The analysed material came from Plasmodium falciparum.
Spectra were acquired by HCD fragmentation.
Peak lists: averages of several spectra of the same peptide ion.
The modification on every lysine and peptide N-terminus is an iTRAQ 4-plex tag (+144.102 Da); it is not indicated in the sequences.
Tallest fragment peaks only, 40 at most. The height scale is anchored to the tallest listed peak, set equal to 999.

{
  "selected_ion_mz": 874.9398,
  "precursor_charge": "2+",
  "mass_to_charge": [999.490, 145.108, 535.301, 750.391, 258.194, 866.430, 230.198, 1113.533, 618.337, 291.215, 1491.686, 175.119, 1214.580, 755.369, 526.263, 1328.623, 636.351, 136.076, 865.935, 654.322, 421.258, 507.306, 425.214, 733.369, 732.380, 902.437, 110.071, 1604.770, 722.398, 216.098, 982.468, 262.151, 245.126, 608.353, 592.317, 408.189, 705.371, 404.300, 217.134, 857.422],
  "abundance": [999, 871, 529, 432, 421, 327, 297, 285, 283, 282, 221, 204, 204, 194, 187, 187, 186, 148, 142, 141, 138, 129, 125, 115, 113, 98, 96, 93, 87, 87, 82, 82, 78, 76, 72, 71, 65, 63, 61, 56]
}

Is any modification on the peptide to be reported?
The answer is no.

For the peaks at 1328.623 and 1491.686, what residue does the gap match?
The gap amounts to 163.063; the matching residue is tyrosine (Y) at residue mass 163.063.

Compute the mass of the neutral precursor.
Evaluating 2 × (m/z − 1.00728) gives 1747.865 Da.

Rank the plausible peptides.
{"IYNTNPFTQTYSR": "very strong, 99%"}

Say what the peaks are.
mz,ion
136.076,Imm-Y
145.108,intact tag
175.119,y1+
216.098,int(NT)
230.198,a1+
245.126,y2-NH3+
258.194,b1+
262.151,y2+
408.189,y3-NH3+
421.258,b2+
425.214,y3+
507.306,a3+
526.263,y4+
535.301,b3+
608.353,a4+
618.337,b4-H2O+
636.351,b4+
654.322,y5+
722.398,a5+
732.380,b5-H2O+
733.369,b5-NH3+
750.391,b5+
755.369,y6+
865.935,parent-H2O++
866.430,parent-NH3++
902.437,y7+
982.468,y8-NH3+
999.490,y8+
1113.533,y9+
1214.580,y10+
1328.623,y11+
1491.686,y12+

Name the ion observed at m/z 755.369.
m/z 755.369 is assigned as y6+, that is, the last 6 residues (TQTYSR), charge 1+.

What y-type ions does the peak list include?
y1, y2, y3, y4, y5, y6, y7, y8, y9, y10, y11 and y12.

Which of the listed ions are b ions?
b1, b2, b3, b4 and b5.